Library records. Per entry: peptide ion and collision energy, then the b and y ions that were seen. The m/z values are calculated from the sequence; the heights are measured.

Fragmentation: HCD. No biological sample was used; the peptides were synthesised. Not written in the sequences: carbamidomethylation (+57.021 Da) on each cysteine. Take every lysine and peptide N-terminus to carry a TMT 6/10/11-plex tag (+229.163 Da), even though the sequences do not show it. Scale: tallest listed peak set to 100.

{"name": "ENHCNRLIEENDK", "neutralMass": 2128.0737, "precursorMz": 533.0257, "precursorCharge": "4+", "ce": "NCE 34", "masses": [305.661, 347.501, 359.213, 376.276, 385.196, 465.905, 473.256, 491.303, 508.919, 520.748, 577.290, 605.346, 610.315, 633.832, 698.354, 734.388, 760.390, 762.875, 863.431], "heights": [20, 44, 27, 100, 15, 17, 65, 53, 6, 55, 43, 30, 15, 25, 54, 11, 16, 19, 8], "assignment": ["b3^2+", "b6^3+", "b1", "y1", "b7^3+", "b9^3+", "b2", "y2", "b10^3+", "b6^2+", "b7^2+", "y3", "b3", "b8^2+", "b9^2+", "y4", "y10^2+", "b10^2+", "y5"]}

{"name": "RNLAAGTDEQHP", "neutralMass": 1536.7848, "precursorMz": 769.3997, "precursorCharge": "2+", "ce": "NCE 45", "masses": [116.071, 253.130, 386.271, 406.751, 500.314, 514.788, 579.309, 613.398, 684.435, 812.494, 1028.569, 1157.611], "heights": [12, 19, 18, 9, 10, 100, 21, 8, 12, 9, 86, 24], "assignment": ["y1", "y2", "b1", "b6^2+", "b2", "b8^2+", "b9^2+", "b3", "b4", "b6", "b8", "b9"]}

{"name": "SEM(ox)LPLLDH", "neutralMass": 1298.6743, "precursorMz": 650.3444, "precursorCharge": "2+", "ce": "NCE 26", "masses": [156.077, 271.104, 317.202, 384.188, 446.245, 497.272, 593.280, 594.325, 706.364, 803.417, 854.444, 916.501, 1029.585, 1144.612], "heights": [97, 71, 2, 26, 6, 3, 14, 28, 69, 5, 2, 57, 58, 100], "assignment": ["y1", "y2", "b1", "y3", "b2", "y4", "b3", "y5", "b4", "b5", "y7", "b6", "b7", "b8"]}

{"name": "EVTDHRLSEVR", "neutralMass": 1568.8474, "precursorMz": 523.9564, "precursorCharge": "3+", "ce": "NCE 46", "masses": [175.119, 274.187, 359.213, 380.227, 403.230, 406.211, 448.757, 458.281, 490.262, 559.329, 603.346, 648.841, 674.356, 698.375, 811.415], "heights": [100, 98, 63, 7, 3, 2, 62, 29, 19, 17, 47, 2, 82, 3, 5], "assignment": ["y1", "y2", "b1", "y6^2+", "y3", "b5^2+", "y7^2+", "b2", "y4", "b3", "y5", "b9^2+", "b4", "b10^2+", "b5"]}

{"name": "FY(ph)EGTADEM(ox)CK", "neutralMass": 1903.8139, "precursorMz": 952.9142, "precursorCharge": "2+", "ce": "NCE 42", "masses": [376.276, 377.239, 536.306, 620.268, 749.311, 806.332, 907.380, 978.417, 1093.444, 1222.487], "heights": [88, 100, 44, 34, 20, 15, 7, 7, 41, 11], "assignment": ["y1", "b1", "y2", "b2", "b3", "b4", "b5", "b6", "b7", "b8"]}

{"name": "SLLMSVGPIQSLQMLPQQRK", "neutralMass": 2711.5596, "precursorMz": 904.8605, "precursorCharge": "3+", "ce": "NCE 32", "masses": [317.202, 376.276, 430.286, 443.277, 543.370, 674.411, 761.443, 860.511, 885.547, 898.524, 917.533, 927.035, 1020.085, 1085.605], "heights": [25, 100, 50, 25, 50, 50, 50, 75, 100, 75, 50, 100, 50, 25], "assignment": ["b1", "y1", "b2", "y5^2+", "b3", "b4", "b5", "b6", "y5", "y13^2+", "b7", "y14^2+", "y16^2+", "y17^2+"]}

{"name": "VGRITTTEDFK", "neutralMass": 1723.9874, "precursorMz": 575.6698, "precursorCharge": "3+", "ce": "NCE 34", "masses": [262.176, 271.684, 328.226, 329.239, 376.276, 378.750, 386.260, 429.274, 434.734, 479.798, 523.344, 542.361, 544.319, 601.833, 638.371, 675.367, 698.885, 767.414, 868.461, 969.509, 1070.557, 1183.641, 1202.658], "heights": [2, 15, 2, 6, 25, 4, 2, 4, 1, 5, 66, 1, 20, 100, 24, 3, 6, 11, 8, 3, 2, 1, 3], "assignment": ["y2^2+", "b3^2+", "b4^2+", "b1", "y1", "b5^2+", "b2", "b6^2+", "y5^2+", "b7^2+", "y2", "b3", "b8^2+", "b9^2+", "y3", "b10^2+", "y10^2+", "y4", "y5", "y6", "y7", "y8", "b9"]}

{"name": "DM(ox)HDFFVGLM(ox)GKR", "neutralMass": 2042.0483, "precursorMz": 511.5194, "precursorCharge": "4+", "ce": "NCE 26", "masses": [175.119, 315.149, 345.197, 372.663, 425.263, 446.197, 453.773, 492.233, 503.307, 517.948, 519.731, 566.960, 569.265, 576.842, 597.776, 629.291, 650.376, 654.318, 707.889, 744.318, 776.419], "heights": [2, 23, 42, 100, 2, 34, 30, 7, 48, 4, 15, 44, 3, 71, 4, 6, 73, 1, 45, 2, 1], "assignment": ["y1", "b3^2+", "b1", "b4^2+", "y5^2+", "b5^2+", "y6^2+", "b2", "y7^2+", "y11^3+", "b6^2+", "y12^3+", "b7^2+", "y8^2+", "b8^2+", "b3", "y9^2+", "b9^2+", "y10^2+", "b4", "y11^2+"]}

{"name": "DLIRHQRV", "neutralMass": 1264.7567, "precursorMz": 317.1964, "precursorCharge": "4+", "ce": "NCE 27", "masses": [118.086, 270.156, 274.187, 288.847, 307.863, 345.197, 348.207, 364.237, 402.246, 404.749, 432.766, 458.281, 461.291, 539.305, 571.365], "heights": [1, 5, 7, 4, 7, 100, 44, 18, 27, 56, 3, 26, 4, 9, 3], "assignment": ["y1", "y4^2+", "y2", "b5^3+", "y7^3+", "b1", "y5^2+", "b4^2+", "y3", "y6^2+", "b5^2+", "b2", "y7^2+", "y4", "b3"]}

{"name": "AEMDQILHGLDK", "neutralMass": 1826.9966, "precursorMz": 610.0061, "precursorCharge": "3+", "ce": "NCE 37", "masses": [301.207, 376.276, 399.737, 430.250, 456.279, 491.303, 561.290, 576.851, 584.305, 604.387, 612.816, 661.408, 669.358, 676.317, 726.871, 798.467, 804.376, 911.551, 917.460, 1030.544], "heights": [4, 38, 46, 12, 5, 21, 13, 1, 6, 18, 8, 100, 2, 47, 3, 43, 89, 11, 52, 30], "assignment": ["b1", "y1", "y5^2+", "b2", "y6^2+", "y2", "b3", "y8^2+", "b8^2+", "y3", "b9^2+", "y4", "b10^2+", "b4", "b11^2+", "y5", "b5", "y6", "b6", "b7"]}

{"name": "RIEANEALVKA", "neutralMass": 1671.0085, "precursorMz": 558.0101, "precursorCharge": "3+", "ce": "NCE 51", "masses": [193.639, 314.703, 350.221, 386.271, 407.243, 447.313, 471.764, 499.355, 507.283, 546.381, 628.398, 659.465, 699.435, 813.478, 942.521, 1013.558], "heights": [36, 51, 10, 54, 49, 100, 58, 6, 26, 46, 33, 21, 23, 50, 67, 23], "assignment": ["b1^2+", "b3^2+", "b4^2+", "b1", "b5^2+", "y2", "b6^2+", "b2", "b7^2+", "y3", "b3", "y4", "b4", "b5", "b6", "b7"]}

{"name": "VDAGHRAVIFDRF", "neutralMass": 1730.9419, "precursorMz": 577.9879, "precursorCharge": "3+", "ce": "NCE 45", "masses": [166.086, 322.187, 329.239, 355.195, 433.246, 437.214, 444.266, 468.764, 515.303, 518.298, 574.841, 584.283, 644.849, 697.367, 705.888, 796.435, 867.472], "heights": [40, 69, 38, 6, 18, 11, 100, 16, 28, 27, 19, 8, 13, 16, 13, 13, 21], "assignment": ["y1", "y2", "b1", "b5^2+", "b6^2+", "y3", "b2", "b7^2+", "b3", "b8^2+", "b9^2+", "y4", "y11^2+", "y5", "b11^2+", "y6", "y7"]}

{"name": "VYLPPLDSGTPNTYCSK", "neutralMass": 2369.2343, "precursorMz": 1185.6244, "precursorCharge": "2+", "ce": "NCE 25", "masses": [329.239, 376.276, 463.308, 492.302, 605.386, 623.338, 702.439, 883.435, 912.576, 939.977, 1021.509, 1027.603, 1098.545, 1256.614, 1272.704, 1343.646, 1765.863], "heights": [12, 2, 2, 22, 100, 5, 4, 45, 2, 4, 2, 19, 10, 3, 5, 12, 10], "assignment": ["b1", "y1", "y2", "b2", "b3", "y3", "b4", "y14^2+", "b6", "y15^2+", "y16^2+", "b7", "y7", "y9", "b10", "y10", "y14"]}

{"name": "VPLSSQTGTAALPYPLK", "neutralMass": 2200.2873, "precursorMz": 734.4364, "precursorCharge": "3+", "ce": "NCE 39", "masses": [293.710, 329.239, 375.242, 376.276, 489.360, 539.375, 586.413, 626.407, 713.440, 749.476, 841.498, 846.529, 942.546, 999.567, 1100.615, 1171.652, 1242.689], "heights": [10, 35, 5, 55, 12, 23, 100, 22, 14, 17, 23, 50, 6, 7, 4, 5, 7], "assignment": ["y3^2+", "b1", "y4^2+", "y1", "y2", "b3", "y3", "b4", "b5", "y4", "b6", "y5", "b7", "b8", "b9", "b10", "b11"]}